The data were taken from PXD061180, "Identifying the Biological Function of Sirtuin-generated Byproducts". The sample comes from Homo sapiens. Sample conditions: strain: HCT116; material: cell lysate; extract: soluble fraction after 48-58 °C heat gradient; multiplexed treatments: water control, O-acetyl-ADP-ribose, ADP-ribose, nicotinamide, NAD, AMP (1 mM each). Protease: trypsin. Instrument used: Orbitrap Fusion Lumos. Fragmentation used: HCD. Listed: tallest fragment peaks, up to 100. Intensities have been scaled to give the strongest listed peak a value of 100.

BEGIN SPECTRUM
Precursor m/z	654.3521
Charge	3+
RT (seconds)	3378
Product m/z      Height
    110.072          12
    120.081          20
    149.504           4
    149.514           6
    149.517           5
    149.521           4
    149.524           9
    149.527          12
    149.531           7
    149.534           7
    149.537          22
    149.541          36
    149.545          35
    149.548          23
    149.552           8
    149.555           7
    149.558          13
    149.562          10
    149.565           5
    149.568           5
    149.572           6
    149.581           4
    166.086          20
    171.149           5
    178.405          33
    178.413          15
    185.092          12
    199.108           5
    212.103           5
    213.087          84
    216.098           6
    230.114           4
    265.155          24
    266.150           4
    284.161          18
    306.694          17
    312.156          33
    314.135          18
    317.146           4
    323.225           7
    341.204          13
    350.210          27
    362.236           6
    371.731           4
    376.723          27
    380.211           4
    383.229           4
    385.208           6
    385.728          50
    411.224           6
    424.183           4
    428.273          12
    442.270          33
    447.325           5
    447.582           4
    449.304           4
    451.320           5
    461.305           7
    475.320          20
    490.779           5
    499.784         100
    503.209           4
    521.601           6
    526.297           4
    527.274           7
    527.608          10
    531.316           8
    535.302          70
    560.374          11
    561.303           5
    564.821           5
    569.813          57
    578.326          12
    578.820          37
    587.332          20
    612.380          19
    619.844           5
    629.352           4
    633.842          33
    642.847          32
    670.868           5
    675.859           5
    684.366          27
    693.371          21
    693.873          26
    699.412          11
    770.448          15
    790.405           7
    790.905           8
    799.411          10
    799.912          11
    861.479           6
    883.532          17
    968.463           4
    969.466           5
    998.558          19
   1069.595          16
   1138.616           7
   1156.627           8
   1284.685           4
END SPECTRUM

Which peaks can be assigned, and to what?
166.086 -> y1 +F, 265.155 -> y2 +V, 362.236 -> b1 +[TMTpro]-G, 475.320 -> b2 +I, 612.380 -> b3 +H, 306.694 -> b3²⁺, 699.412 -> b4 +S, 350.210 -> b4²⁺, 770.448 -> b5 +A, 385.728 -> b5²⁺, 883.532 -> b6 +I, 442.270 -> b6²⁺, 998.558 -> b7 +D, 499.784 -> b7²⁺, 1069.595 -> b8 +A, 535.302 -> b8²⁺, 1156.627 -> b9 +S, 578.820 -> b9²⁺, 1284.685 -> b10 +Q, 642.847 -> b10²⁺, 693.371 -> b11²⁺ +T, 799.411 -> b13²⁺ +PD, 341.204 -> b4-H2O²⁺, 376.723 -> b5-H2O²⁺, 490.779 -> b7-H2O²⁺, 526.297 -> b8-H2O²⁺, 1138.616 -> b9-H2O, 569.813 -> b9-H2O²⁺, 633.842 -> b10-H2O²⁺, 684.366 -> b11-H2O²⁺, 790.405 -> b13-H2O²⁺, 790.905 -> b13-NH3²⁺, 447.325 -> a2, 185.092 -> int. PD-CO, 199.108 -> int. TP, 212.103 -> int. QT-H2O, 213.087 -> int. PD, 216.098 -> int. SQ, 230.114 -> int. QT, 312.156 -> int. PDV, 314.135 -> int. TPD, 317.146 -> int. SQT, 411.224 -> int. PDVV, 110.072 -> H immonium, 120.081 -> F immonium, 693.873 -> b11²⁺ 13C, 799.912 -> b13²⁺ 13C

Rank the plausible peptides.
[TMTpro]-GIHSAIDASQTPDVVF [strong]

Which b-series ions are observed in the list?
b1, b2, b3, b4, b5, b6, b7, b8, b9, b10, b11 and b13.